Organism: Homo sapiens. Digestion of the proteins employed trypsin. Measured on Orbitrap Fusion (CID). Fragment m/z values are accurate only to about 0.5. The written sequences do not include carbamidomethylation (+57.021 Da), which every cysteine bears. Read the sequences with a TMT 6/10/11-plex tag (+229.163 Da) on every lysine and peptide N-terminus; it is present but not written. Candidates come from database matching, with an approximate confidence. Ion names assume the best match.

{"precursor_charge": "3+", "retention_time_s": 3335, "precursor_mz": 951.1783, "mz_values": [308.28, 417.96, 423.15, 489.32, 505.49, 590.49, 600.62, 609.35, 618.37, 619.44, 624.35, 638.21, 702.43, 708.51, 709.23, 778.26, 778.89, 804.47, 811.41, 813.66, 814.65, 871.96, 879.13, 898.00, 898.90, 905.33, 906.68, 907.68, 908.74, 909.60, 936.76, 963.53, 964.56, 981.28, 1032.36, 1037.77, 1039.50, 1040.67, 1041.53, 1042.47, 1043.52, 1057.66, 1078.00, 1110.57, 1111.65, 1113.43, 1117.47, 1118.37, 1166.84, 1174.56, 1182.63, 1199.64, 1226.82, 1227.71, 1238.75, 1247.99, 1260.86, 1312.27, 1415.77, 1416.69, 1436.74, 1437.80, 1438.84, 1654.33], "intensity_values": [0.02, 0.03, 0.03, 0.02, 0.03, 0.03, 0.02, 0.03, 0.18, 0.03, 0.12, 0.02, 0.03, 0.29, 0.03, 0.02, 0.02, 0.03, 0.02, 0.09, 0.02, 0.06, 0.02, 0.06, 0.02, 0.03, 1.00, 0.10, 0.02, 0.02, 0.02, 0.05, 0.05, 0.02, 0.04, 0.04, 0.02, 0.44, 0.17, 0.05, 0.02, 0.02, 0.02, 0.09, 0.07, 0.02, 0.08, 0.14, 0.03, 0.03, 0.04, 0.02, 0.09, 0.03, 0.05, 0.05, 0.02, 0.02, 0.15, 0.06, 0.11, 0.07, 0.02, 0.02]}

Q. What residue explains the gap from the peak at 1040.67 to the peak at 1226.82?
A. Gap 186.15: tryptophan (W), residue mass 186.08.

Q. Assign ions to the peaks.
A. 505.49 is b3, 590.49 is a4, 618.37 is y3 or b4, 624.35 is y8^2, 708.51 is y10^2, 804.47 is y12-18^2, 813.66 is y12^2, 906.68 is y13^2 or y5, 963.53 is y6, 1037.77 is b17^2, 1040.67 is b8, 1041.53 is b8 isotope, 1110.57 is y7, 1111.65 is y7 isotope, 1117.47 is y17^2 or b18^2, 1226.82 is b9, 1227.71 is b9 isotope, 1238.75 is b20^2, 1415.77 is y10, 1416.69 is y10 isotope, 1436.74 is b11, 1437.80 is b11 isotope

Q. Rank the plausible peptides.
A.
- TSSLPPLDWPLPAHFGQCELK (confidence 0.99)

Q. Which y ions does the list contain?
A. y6, y7, y8, y10 and y12.